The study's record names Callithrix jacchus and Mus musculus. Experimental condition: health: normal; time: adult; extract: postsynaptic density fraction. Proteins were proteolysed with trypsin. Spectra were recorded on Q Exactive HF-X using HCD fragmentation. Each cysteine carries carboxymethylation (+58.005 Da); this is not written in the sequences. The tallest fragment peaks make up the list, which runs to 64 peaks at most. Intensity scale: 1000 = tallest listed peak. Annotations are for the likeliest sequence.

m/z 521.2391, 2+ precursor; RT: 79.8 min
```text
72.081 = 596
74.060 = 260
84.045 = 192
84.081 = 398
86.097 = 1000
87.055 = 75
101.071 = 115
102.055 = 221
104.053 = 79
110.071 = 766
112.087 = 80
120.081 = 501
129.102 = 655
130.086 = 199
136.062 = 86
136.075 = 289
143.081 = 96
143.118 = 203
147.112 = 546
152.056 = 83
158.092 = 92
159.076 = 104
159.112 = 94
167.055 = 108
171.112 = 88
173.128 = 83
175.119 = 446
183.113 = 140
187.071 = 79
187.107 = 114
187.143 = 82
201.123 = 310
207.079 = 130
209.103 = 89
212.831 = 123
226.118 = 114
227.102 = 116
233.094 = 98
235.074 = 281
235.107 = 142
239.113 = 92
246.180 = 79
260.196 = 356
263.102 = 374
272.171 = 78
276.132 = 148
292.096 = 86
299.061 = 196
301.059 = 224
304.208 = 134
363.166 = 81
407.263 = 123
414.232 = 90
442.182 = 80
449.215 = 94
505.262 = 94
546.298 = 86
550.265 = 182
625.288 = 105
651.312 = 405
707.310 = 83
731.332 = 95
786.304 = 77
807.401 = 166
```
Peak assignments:
175.12: y1 +R
449.22: y3 +CL
550.27: y4 +T
651.31: y5 +T
807.40: y7 +GV
235.07: b2 +M(+15.99)S
292.10: b3 +G
158.09: y1-NH3
207.08: a2
72.08: immonium V
74.06: immonium T
86.10: immonium L/I
104.05: immonium M
112.09: immonium R-NH3
Peptide: M(+15.99)SGVTTCLR 0.99
Elemental formula: C40H72N12O16S2
Calculated monoisotopic mass: 1040.4631 Da
Precursor mass error: +0.6 ppm
Intensity explained: 30%
Cleavages seen: 6 of 8
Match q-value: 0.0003
Peptide ends: one end was not made by the enzyme
Order not fixed by the main ion series: M1-S2, C7-L8